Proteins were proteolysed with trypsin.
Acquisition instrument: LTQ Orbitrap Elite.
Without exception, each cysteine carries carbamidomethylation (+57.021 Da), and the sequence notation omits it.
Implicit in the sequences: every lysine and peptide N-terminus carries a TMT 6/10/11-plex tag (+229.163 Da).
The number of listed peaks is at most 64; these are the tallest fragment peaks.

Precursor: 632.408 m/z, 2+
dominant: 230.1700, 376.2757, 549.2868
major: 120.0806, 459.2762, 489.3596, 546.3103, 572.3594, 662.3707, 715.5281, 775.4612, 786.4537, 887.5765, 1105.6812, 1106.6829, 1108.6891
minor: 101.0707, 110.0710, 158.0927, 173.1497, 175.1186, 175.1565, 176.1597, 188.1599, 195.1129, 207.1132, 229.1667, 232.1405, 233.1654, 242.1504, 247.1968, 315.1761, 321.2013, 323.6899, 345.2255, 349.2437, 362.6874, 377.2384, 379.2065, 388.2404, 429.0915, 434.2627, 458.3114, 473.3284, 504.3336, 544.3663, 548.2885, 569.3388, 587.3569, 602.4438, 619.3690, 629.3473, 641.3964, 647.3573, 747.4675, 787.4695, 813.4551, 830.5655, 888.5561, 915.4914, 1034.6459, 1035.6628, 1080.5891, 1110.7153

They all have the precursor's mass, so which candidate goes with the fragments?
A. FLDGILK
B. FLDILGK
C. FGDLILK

C
Match counts for b and y ions: 8 for A, 4 for B and 10 for C.

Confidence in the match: good, 90%
Could also be: FGDLLLK: speculative, 5%
Peaks accounted for, assuming the first: 376.2757 (y1); 489.3596 (y2); 602.4438 (y3); 715.5281 (y4); 887.5765 (y6); 377.2384 (b1); 434.2627 (b2); 549.2868 (b3); 662.3707 (b4); 775.4612 (b5); 349.2437 (a1); 120.0806 (immonium F); 230.1700 (cleaved tag)